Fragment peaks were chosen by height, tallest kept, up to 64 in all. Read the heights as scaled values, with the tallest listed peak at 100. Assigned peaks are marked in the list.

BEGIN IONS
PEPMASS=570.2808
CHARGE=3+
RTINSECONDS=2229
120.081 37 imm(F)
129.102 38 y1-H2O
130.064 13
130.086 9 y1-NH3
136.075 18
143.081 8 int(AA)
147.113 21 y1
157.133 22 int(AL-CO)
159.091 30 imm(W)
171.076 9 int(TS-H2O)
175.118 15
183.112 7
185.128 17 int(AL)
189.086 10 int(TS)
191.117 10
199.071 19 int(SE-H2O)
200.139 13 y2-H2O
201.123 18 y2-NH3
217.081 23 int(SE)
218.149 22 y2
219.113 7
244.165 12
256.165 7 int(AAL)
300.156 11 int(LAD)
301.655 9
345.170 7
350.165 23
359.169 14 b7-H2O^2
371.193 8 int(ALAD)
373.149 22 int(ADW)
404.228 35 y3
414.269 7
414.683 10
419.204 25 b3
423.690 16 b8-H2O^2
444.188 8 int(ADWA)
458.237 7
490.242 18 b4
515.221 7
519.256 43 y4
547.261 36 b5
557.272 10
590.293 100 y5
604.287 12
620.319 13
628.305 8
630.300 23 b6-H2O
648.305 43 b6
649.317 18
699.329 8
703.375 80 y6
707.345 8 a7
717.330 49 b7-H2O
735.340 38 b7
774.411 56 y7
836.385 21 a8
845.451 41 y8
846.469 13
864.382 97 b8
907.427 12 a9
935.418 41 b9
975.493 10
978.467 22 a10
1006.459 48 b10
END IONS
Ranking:
1. RFDAGTSEAALADWAK (0.99)
Molecular formula: C75H113N21O25
Calculated monoisotopic mass: 1707.8216 Da
Error: -0.6 ppm
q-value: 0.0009
Protein: Flavodoxin (HMP0721_2385, E6MK49)
Position in protein: 140-155
Taxon: Pseudoramibacter alactolyticus
Measured neutral mass: 1707.821 Da
Stretches of unproven order: R1-D3

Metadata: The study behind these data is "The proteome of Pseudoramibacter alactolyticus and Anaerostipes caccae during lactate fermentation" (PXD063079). Species listed for the study: Anaerostipes caccae and Pseudoramibacter alactolyticus. Recorded for this sample: material: cells; time: mid-exponential phase. Protease for the digest: trypsin. For these measurements the instrument was Q Exactive and fragmentation was done by HCD.